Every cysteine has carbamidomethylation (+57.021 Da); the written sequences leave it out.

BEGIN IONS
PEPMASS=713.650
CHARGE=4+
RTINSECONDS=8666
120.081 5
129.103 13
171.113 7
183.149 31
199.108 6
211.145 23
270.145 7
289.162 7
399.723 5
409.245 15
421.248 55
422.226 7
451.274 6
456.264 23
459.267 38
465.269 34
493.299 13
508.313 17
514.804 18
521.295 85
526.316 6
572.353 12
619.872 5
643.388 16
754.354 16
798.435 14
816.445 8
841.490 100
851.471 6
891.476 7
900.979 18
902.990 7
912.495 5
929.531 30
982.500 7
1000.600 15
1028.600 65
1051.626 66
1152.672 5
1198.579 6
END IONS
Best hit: RGHAVPPTLVPLMN[Deamidated]GSATPLPTALGLGGR
Chance of being right: 75%
Also possible: RGHAVPPTLVPLMNGSATPLPTALGLGGR selected as M+1 10%
The 1 Da shift has two readings: isotope or deamidation.
Neutral mass: 2850.571 Da
Peaks accounted for for the leading candidate: y(3) at 289.162, y(5) at 459.267, y(6) at 572.353, y(7) at 643.388, y(9) at 841.490, y(9)++ at 421.248, y(11) at 1051.626, y(11)++ at 526.316, y(12) at 1152.672, y(19)++ at 912.495, b(4) at 422.226, b(5) at 521.295, b(8) at 816.445, b(9) at 929.531, b(9)++ at 465.269, b(10) at 1028.600, b(10)++ at 514.804, b(12)++ at 619.872, b(18)++ at 900.979, b(24)+++ at 798.435, b(8)-H2O++ at 399.723, b(9)-H2O++ at 456.264, a(5) at 493.299, a(10) at 1000.600, int. AV at 171.113, int. PL-CO at 183.149, int. PT at 199.108, int. PL at 211.145, int. ATP at 270.145, int. PPTL at 409.245, int. PPTLV at 508.313

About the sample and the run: Source organism: Homo sapiens. Sample details: strain: K562; material: cytoplasmic fraction; extract: total protein; method: nanoLC-MS/MS Q Exactive Plus, data-dependent; fraction: unfractionated. Enzyme used for proteolysis: trypsin. Acquired with HCD fragmentation.